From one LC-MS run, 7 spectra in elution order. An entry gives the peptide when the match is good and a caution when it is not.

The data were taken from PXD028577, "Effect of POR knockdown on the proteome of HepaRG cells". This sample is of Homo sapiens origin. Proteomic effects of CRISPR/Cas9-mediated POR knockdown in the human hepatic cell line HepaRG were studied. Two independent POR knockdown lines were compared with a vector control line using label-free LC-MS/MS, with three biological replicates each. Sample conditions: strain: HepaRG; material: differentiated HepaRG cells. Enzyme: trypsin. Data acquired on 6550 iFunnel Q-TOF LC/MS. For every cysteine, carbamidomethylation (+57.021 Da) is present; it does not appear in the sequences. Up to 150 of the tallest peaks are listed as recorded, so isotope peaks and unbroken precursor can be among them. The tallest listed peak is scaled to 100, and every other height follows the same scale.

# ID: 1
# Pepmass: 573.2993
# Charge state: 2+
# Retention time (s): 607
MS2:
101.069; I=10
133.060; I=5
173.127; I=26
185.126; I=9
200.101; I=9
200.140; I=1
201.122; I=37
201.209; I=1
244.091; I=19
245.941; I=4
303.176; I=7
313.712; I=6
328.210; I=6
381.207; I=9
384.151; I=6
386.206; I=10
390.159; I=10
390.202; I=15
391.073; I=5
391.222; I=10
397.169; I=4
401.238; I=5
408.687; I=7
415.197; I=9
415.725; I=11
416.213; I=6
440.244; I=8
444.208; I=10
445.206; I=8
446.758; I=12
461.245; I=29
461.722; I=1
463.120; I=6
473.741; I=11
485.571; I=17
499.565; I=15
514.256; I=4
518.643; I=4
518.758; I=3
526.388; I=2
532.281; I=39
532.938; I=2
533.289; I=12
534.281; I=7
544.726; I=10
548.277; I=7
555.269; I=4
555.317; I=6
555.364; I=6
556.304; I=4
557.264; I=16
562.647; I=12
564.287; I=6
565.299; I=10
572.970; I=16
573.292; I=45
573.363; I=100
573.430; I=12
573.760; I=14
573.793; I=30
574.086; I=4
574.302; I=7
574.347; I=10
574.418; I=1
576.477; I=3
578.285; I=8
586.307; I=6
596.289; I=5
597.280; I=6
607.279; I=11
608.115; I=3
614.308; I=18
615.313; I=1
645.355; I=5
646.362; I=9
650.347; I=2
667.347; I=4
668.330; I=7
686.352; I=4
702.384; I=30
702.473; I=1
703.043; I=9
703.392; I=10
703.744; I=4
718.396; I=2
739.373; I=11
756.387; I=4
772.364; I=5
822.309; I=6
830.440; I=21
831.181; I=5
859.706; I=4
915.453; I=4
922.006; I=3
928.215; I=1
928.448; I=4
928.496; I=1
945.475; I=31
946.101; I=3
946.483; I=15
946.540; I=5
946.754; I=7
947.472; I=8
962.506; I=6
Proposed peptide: TVDQGIAASQR (99%)
Monoisotopic mass: 1144.5836 Da | Precursor mass error: +0.3 ppm | Share of listed intensity explained: 42% | Species: Homo sapiens | Neutral mass: 1144.584 Da
What each peak is: y2 +QR at 303.18, y3 +S at 390.20, y4 +A at 461.25, y5 +A at 532.28, y6 +I at 645.36, y7 +G at 702.38, y8 +Q at 830.44, y8^2+ at 415.73, y9 +D at 945.48, b2 +TV at 201.12, b4 +DQ at 444.21, b6 +GI at 614.31, b8 +AA at 756.39, y9-NH3 at 928.45, y10-NH3^2+ at 514.26, b6-H2O at 596.29, b6-NH3 at 597.28, b7-H2O at 667.35, b7-NH3 at 668.33, a2 at 173.13, a4 at 416.21, precursor-H2O^2+ at 564.29, precursor^2+ at 573.29, int IA at 185.13, int DQ at 244.09, imm(Q) at 101.07, b6 isotope at 615.31, y7 isotope at 703.39, y9 isotope at 946.48

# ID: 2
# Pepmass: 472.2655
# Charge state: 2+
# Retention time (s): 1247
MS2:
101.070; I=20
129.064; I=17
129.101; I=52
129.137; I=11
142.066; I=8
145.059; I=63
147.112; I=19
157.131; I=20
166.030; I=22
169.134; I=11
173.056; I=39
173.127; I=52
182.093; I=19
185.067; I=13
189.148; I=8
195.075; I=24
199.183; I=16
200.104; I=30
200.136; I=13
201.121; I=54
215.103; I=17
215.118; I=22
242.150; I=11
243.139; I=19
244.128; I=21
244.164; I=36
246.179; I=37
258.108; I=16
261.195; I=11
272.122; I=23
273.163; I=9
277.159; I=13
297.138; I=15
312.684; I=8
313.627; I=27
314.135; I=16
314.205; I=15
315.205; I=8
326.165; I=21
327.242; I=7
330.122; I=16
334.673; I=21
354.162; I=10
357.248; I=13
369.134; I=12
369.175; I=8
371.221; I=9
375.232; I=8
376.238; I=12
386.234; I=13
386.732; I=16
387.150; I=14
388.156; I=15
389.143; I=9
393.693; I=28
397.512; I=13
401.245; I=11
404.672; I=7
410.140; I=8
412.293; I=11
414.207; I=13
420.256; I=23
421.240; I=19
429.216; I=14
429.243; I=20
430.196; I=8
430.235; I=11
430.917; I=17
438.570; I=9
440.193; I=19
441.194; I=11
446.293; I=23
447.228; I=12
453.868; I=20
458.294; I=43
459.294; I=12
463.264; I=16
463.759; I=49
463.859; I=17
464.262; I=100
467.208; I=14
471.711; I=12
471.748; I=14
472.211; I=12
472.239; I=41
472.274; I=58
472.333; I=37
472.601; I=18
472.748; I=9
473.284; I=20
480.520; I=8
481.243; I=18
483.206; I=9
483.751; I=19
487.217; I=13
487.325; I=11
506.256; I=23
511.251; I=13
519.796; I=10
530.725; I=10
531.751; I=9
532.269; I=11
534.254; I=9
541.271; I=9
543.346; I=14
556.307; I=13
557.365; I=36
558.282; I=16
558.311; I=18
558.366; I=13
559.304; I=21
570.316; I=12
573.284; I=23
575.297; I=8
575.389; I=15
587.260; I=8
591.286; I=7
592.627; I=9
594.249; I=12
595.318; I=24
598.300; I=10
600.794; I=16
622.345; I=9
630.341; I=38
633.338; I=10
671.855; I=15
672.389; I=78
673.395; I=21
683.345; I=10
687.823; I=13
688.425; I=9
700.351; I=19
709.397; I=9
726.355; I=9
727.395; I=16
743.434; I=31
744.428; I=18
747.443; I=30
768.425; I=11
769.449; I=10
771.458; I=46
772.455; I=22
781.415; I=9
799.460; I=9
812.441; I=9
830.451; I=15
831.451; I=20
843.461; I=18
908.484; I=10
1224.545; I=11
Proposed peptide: KEKENAPK (50%); alternatively KDARQTPK (5%)
More than one peptide fits the precursor and some of the fragments.
Neutral mass: 942.516 Da
What each peak is for the first candidate: y1 +K at 147.11, y2 +P at 244.16, y3 +A at 315.21, y4 +N at 429.24, y5 +E at 558.28, b3 +KEK at 386.23, b6 +ENA at 700.35, y1-H2O at 129.10, precursor-H2O^2+ at 463.26, precursor-NH3^2+ at 463.76

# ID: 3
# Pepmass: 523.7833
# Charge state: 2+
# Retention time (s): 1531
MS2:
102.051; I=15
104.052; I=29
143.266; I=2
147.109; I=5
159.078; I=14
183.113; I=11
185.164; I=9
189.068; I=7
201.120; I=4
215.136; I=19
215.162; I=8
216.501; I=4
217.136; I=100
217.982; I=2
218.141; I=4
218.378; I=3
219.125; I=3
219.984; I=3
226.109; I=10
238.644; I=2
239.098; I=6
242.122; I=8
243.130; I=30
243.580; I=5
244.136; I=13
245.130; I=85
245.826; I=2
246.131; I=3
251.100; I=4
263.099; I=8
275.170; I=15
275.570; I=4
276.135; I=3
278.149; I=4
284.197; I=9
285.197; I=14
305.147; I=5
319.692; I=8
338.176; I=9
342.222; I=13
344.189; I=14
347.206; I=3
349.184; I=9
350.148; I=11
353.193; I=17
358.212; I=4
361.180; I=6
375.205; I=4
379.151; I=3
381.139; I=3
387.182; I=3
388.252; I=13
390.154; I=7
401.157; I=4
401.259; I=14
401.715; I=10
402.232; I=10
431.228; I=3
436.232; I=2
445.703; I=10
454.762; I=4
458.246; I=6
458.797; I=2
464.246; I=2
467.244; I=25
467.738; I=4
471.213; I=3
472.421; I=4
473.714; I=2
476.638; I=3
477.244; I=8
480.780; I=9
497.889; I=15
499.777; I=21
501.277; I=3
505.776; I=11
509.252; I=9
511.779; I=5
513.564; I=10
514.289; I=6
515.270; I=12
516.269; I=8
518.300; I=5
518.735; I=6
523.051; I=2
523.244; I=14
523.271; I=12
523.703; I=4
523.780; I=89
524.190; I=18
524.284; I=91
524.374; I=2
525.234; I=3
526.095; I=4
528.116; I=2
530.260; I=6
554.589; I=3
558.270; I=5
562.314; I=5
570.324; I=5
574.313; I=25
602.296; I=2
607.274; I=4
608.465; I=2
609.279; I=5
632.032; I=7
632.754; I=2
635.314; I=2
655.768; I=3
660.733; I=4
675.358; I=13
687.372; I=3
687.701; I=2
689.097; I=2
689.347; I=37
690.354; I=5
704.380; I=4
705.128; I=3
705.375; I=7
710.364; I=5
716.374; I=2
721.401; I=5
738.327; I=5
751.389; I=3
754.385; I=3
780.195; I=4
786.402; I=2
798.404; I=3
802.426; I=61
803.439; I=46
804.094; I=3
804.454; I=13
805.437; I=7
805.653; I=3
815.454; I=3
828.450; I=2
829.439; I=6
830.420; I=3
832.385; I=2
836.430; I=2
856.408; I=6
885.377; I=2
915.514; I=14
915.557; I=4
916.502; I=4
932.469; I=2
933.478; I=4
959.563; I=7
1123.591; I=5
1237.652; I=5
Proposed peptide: MLLDGEIGAK (99%)
Monoisotopic mass: 1045.5478 Da | Precursor mass error: +4.1 ppm | Share of listed intensity explained: 42% | Species: Homo sapiens | Neutral mass: 1045.552 Da
What each peak is: y1 +K at 147.11, y3 +GA at 275.17, y4 +I at 388.25, y6 +GE at 574.31, y7 +D at 689.35, y8 +L at 802.43, y8^2+ at 401.72, y9 +L at 915.51, b2 +ML at 245.13, b3 +L at 358.21, b5 +DG at 530.26, y2-NH3 at 201.12, a2 at 217.14, precursor-NH3^2+ at 515.27, precursor^2+ at 523.78, imm(M) at 104.05, a2 isotope at 218.14, b2 isotope at 246.13, precursor^2+ isotope at 524.28, y7 isotope at 690.35

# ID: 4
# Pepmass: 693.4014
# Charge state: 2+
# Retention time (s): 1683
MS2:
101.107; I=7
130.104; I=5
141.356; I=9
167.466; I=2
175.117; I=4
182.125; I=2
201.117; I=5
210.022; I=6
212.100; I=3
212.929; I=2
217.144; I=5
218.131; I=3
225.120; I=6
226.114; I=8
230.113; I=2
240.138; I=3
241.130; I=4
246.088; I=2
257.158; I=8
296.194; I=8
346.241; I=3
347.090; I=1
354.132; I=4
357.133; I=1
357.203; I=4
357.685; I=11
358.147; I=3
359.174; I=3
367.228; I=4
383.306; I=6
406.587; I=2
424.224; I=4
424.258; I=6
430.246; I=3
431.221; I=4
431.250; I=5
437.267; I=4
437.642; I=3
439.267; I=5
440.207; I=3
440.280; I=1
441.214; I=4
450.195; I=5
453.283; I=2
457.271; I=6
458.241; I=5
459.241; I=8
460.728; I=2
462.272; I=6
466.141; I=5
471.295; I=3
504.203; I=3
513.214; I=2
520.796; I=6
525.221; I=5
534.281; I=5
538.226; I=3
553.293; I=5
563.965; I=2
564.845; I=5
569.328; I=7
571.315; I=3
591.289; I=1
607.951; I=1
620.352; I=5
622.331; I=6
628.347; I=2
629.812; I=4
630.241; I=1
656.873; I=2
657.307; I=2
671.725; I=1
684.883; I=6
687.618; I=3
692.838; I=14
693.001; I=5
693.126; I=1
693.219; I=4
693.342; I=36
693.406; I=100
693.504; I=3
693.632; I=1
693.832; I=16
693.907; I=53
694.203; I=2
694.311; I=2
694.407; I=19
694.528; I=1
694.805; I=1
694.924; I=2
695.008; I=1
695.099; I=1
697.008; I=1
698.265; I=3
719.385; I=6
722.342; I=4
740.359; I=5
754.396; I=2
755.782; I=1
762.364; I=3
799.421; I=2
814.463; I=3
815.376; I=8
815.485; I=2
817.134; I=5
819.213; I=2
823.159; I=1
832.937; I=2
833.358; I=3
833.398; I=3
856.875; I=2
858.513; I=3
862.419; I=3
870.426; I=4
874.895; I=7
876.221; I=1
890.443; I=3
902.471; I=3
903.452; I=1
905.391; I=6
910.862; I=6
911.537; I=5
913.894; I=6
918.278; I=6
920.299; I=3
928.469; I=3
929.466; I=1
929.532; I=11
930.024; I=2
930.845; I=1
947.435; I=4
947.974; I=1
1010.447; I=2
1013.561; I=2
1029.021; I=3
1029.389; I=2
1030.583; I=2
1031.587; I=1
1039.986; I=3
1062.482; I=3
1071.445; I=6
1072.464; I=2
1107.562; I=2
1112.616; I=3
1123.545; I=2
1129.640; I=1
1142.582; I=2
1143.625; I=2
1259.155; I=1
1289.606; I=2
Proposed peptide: KQVTPLFIHFR (95%)
Monoisotopic mass: 1384.7979 Da | Precursor mass error: -7.0 ppm | Share of listed intensity explained: 10% | Species: Homo sapiens | Neutral mass: 1384.788 Da
What each peak is: y1 +R at 175.12, y3 +HF at 459.24, y5 +FI at 719.39, y7 +PL at 929.53, y8 +T at 1030.58, y9 +V at 1129.64, b2 +KQ at 257.16, b4 +VT at 457.27, b7 +PLF at 814.46, y9-NH3 at 1112.62, y10-H2O^2+ at 620.35, b4-H2O at 439.27, a1 at 101.11, precursor-NH3^2+ at 684.88, y8 isotope at 1031.59

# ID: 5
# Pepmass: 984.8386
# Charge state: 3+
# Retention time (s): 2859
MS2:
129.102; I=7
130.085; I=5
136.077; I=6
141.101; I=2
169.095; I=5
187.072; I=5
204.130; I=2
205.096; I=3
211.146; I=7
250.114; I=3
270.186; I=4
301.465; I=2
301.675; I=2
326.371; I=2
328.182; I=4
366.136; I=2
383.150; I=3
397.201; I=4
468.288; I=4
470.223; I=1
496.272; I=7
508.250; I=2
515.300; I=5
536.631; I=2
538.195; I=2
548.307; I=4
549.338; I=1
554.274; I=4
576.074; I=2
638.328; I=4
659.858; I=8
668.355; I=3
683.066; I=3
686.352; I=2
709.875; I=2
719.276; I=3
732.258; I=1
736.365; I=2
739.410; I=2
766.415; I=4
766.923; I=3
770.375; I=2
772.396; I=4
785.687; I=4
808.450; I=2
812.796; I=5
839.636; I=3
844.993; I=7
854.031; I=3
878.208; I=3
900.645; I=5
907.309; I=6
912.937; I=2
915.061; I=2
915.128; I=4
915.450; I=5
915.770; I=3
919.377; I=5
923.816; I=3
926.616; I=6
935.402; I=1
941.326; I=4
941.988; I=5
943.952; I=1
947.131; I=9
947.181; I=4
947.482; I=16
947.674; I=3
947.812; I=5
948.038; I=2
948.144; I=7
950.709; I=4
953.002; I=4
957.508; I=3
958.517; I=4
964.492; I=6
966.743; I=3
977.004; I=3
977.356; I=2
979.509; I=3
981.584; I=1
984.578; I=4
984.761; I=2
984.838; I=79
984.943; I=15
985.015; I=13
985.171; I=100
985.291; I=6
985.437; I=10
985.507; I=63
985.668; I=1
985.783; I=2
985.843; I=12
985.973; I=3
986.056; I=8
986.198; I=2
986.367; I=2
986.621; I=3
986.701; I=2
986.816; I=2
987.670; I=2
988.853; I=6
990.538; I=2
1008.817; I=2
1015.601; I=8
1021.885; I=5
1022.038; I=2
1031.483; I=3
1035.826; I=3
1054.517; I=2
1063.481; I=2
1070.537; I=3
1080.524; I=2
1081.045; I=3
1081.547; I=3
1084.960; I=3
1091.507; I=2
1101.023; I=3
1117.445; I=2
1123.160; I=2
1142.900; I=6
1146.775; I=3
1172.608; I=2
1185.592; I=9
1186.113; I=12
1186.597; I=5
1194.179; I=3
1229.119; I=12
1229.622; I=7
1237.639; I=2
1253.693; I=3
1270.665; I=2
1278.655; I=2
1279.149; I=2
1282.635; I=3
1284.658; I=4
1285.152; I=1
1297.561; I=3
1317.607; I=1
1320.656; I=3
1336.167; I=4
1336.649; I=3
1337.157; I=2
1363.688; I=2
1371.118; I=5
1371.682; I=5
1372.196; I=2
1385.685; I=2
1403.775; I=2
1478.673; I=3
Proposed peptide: LPADVSPINYSLCLKPDLLDFTFEGK (90%)
Monoisotopic mass: 2951.4990 Da | Precursor mass error: -1.7 ppm | Share of listed intensity explained: 43% | Species: Homo sapiens | Neutral mass: 2951.494 Da
What each peak is: y2 +GK at 204.13, y16^2+ at 941.99, y18^2+ +NY at 1080.52, y20^2+ +PI at 1185.59, y21^2+ +S at 1229.12, y22^2+ +V at 1278.66, y23^2+ +D at 1336.17, y24^2+ +A at 1371.68, b2 +LP at 211.15, b4 +AD at 397.20, b5 +V at 496.27, b10 at 1070.54, b12 +SL at 1270.67, y1-H2O at 129.10, y1-NH3 at 130.09, y8-NH3^2+ at 470.22, precursor^3+ at 984.84, imm(Y) at 136.08, precursor^3+ isotope at 985.17, precursor^3+ 2nd isotope at 985.51, precursor^3+ 3rd isotope at 985.84, y21^2+ isotope at 1229.62, y22^2+ isotope at 1279.15

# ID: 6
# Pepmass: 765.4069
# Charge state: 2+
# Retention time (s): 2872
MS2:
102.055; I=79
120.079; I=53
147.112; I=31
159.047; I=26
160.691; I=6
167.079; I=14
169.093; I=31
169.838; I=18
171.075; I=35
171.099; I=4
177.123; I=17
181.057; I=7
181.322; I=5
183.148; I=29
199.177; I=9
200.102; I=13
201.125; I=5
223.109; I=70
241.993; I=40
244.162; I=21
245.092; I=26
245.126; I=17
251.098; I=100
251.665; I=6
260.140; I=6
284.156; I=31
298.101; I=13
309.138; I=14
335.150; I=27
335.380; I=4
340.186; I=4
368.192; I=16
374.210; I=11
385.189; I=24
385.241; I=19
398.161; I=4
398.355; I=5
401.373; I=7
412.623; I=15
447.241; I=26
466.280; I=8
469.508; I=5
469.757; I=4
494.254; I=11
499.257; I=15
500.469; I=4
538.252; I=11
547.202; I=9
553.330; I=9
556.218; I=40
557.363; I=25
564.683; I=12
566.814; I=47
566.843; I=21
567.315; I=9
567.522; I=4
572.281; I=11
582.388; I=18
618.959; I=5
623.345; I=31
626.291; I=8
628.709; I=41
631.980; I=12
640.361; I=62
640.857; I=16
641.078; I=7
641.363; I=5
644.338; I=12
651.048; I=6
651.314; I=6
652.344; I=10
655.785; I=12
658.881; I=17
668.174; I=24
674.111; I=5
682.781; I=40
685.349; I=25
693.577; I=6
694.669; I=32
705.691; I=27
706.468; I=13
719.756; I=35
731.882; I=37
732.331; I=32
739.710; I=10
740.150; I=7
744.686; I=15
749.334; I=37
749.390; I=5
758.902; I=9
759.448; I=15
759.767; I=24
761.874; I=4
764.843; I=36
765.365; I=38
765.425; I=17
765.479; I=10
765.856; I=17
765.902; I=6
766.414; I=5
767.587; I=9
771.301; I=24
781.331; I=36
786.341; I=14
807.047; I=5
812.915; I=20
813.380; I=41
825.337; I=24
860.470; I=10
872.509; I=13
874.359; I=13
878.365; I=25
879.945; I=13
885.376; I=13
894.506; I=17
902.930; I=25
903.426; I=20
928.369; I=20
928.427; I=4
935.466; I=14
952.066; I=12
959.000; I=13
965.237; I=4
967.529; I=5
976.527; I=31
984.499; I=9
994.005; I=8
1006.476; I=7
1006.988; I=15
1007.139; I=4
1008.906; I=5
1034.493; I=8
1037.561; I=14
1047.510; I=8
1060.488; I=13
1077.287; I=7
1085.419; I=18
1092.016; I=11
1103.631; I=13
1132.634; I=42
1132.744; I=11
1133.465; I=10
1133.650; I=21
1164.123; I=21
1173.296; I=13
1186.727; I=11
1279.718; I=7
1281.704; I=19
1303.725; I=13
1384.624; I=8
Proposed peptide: SYFPYLMAVLTPK (99%)
Monoisotopic mass: 1528.8000 Da | Precursor mass error: -0.5 ppm | Share of listed intensity explained: 19% | Species: Homo sapiens | Neutral mass: 1528.799 Da
What each peak is: y1 +K at 147.11, y2 +P at 244.16, y5 +VLT at 557.36, y7 +MA at 759.45, y8 +L at 872.51, y10 +PY at 1132.63, y10^2+ at 566.81, y11 +F at 1279.72, y11^2+ at 640.36, b2 +SY at 251.10, a2 at 223.11, imm(F) at 120.08, y10^2+ isotope at 567.32, y11^2+ isotope at 640.86, y11^2+ 2nd isotope at 641.36

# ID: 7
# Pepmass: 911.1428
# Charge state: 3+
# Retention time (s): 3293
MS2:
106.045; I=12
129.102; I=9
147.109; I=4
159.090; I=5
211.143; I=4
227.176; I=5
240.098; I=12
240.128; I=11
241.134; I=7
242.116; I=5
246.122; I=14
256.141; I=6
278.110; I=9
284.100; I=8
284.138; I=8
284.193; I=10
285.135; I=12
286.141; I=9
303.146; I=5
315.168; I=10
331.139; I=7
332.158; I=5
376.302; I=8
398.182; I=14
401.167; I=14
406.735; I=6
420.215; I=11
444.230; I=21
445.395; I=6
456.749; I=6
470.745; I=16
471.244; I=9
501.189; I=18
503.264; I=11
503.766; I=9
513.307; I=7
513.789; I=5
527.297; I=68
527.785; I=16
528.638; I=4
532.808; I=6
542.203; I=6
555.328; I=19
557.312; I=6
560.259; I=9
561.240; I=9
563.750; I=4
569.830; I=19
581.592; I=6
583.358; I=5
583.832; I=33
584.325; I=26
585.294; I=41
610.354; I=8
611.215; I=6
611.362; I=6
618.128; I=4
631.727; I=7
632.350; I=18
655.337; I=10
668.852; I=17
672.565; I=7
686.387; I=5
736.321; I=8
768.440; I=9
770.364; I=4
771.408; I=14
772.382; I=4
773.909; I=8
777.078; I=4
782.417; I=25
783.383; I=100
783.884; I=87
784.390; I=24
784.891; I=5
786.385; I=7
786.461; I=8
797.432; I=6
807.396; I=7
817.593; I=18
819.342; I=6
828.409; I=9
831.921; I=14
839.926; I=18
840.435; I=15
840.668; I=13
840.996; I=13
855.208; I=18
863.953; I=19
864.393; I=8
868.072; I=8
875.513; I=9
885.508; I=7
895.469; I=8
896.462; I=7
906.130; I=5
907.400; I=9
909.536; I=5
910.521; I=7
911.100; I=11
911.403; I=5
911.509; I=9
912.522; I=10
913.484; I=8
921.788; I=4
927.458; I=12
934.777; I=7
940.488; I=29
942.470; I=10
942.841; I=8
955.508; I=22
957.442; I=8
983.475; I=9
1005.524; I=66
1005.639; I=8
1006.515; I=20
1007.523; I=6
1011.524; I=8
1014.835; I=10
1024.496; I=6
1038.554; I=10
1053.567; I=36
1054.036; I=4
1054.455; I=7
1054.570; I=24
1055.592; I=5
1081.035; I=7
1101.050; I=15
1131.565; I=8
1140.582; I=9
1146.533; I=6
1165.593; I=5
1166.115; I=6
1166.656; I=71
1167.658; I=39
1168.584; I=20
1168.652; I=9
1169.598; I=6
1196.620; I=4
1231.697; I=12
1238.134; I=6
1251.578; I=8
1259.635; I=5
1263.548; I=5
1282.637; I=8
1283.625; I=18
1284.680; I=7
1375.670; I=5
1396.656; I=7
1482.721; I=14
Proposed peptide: KEPVGVCGIIIPWNYPLMMLSWK (90%)
Monoisotopic mass: 2730.4100 Da | Precursor mass error: -1.2 ppm | Share of listed intensity explained: 43% | Species: Homo sapiens | Neutral mass: 2730.407 Da
What each peak is: y8 at 1005.52, y8^2+ at 503.26, y9 +Y at 1168.58, y10 +N at 1282.64, y12^2+ +PW at 783.38, y13^2+ +I at 839.93, b6 at 610.35, b9 +CGI at 940.49, b9^2+ at 470.75, b10 +I at 1053.57, b10^2+ at 527.30, b11 +I at 1166.66, b11^2+ at 583.83, b12^2+ +P at 632.35, b14^2+ +WN at 782.42, b15^2+ +Y at 863.95, y1-H2O at 129.10, b14-NH3^2+ at 773.91, int PWN at 398.18, int PWNY at 561.24, imm(W) at 159.09, b9^2+ isotope at 471.24, y8^2+ isotope at 503.77, b6 isotope at 611.36, y12^2+ isotope at 783.88, y12^2+ 2nd isotope at 784.39, y12^2+ 3rd isotope at 784.89, y13^2+ isotope at 840.44, b10 isotope at 1054.57, b11 isotope at 1167.66, b11 2nd isotope at 1168.65, y9 isotope at 1169.60